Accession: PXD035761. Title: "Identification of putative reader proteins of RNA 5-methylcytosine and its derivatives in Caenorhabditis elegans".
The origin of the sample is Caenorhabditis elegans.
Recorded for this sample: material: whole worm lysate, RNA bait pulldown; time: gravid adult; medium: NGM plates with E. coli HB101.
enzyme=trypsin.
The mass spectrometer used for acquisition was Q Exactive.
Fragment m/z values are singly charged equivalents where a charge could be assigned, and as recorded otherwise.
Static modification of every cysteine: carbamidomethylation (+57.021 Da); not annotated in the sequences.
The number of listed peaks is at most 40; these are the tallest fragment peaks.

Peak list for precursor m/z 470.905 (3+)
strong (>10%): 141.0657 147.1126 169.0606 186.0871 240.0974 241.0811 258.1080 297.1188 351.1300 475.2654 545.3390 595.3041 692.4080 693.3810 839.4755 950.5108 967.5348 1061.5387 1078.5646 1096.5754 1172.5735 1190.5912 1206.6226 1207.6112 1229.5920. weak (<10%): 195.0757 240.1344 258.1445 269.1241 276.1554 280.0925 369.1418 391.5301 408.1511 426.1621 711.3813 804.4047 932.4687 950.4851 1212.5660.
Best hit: EGQEQFFRIEK (confidence 0.99)
PTMs: none
Chemical formula: C63H95N17O20
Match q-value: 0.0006
Protein: Trifunctional enzyme subunit alpha, mitochondrial (ech-1.2, Q9GYT0)
Location: 140-150
Peaks accounted for:
147.1126: y1
169.0606: b2-H2O
186.0871: internal-GQ
240.0974: internal-QE-H2O
258.1080: internal-QE
258.1445: y2-H2O
276.1554: y2
297.1188: b3-H2O
426.1621: b4-H2O
475.2654: y7-H2O^2+
545.3390: y4
692.4080: y5
839.4755: y6
950.5108: y7-NH3
967.5348: y7
1078.5646: y8-H2O
1096.5754: y8
1206.6226: y9-H2O
1207.6112: y9-NH3